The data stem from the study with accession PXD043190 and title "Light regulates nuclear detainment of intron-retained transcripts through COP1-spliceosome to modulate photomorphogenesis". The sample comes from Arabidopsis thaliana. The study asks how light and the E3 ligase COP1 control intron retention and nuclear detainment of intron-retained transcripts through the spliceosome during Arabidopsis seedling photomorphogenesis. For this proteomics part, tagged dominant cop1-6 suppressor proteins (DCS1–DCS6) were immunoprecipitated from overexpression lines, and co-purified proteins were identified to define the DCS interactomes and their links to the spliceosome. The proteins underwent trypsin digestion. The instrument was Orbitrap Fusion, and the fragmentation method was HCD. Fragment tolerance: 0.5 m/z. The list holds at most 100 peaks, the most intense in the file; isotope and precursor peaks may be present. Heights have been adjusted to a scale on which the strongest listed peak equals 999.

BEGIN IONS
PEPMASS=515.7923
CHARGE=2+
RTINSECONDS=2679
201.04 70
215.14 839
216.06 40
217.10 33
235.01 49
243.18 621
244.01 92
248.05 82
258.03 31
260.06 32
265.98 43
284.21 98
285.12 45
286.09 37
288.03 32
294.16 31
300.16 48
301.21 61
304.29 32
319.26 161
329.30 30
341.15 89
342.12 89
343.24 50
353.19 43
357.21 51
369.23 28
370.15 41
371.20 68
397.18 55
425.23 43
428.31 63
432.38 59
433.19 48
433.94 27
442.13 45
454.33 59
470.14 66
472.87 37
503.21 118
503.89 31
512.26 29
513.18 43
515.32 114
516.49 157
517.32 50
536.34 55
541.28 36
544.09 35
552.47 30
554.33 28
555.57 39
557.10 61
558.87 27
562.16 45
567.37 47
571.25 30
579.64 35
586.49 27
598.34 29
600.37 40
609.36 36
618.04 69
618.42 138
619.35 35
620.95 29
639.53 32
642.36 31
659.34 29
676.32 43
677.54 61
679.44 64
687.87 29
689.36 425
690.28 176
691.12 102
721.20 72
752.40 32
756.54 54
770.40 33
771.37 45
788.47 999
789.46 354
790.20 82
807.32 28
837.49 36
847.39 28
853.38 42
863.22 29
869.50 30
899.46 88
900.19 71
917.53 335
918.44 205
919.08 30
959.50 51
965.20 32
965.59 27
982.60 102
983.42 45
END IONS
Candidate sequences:
#1 IEVADALATK, 99%
Monoisotopic mass: 1029.5706 Da | Cleavages seen: 8 of 9 | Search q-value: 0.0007
Fragment ions:
- a2, 215.14
- b2, 243.18
- y2, 248.05
- y3, 319.26
- y4, 432.38
- y5, 503.21
- y6-H2O, 600.37
- y6, 618.42
- y6 isotope, 619.35
- y7, 689.36
- y7 isotope, 690.28
- y8, 788.47
- y8 isotope, 789.46
- y9-H2O, 899.46
- y9, 917.53
- y9 isotope, 918.44